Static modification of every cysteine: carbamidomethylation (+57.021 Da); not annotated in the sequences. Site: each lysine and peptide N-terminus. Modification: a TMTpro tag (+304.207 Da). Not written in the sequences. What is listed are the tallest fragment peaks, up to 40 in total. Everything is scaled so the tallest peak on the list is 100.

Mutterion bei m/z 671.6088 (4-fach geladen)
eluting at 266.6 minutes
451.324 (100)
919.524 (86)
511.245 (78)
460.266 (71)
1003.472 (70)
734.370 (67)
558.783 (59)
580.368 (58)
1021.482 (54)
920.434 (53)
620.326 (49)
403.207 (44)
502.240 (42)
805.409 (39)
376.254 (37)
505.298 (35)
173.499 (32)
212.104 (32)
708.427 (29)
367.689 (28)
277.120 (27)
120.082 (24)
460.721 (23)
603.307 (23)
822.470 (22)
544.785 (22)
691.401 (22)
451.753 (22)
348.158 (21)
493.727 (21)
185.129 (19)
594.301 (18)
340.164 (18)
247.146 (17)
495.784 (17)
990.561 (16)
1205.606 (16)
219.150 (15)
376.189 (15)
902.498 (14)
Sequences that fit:
1) AEDNADTLALVFEAPNQEK, high
Modifications: only the fixed ones | Chemical formula: C105[13C]14H189N25[15N]4O40 | Calculated monoisotopic mass: 2682.3998 Da | Protein match: Proliferating cell nuclear antigen (Pcna, P17918) | Residues: 92-110
Ions assigned:
ion	m/z
y1 +K	451.324
y2 +E	580.368
y3 +Q	708.427
y4 +N	822.470
y5 +P	919.524
y5^2	460.266
y6 +A	990.561
y6^2	495.784
b1 +A	376.254
b2 +E	505.298
b3 +D	620.326
b4 +N	734.370
b5 +A	805.409
b6 +D	920.434
b7 +T	1021.482
b9 +LA	1205.606
y3-17	691.401
y5-17	902.498
y5-17^2	451.753
b7-18	1003.472
int LA	185.129
int PN	212.104
int VF-28	219.150
int VF	247.146
int FE	277.120
int PNQ	340.164
int FEA	348.158
int VFE	376.189
immonium F	120.082

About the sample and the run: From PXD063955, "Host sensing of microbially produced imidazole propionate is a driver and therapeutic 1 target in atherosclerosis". Derived from Mus musculus. The proteins had been digested by trypsin. MS/MS on Orbitrap Fusion, fragmentation by HCD.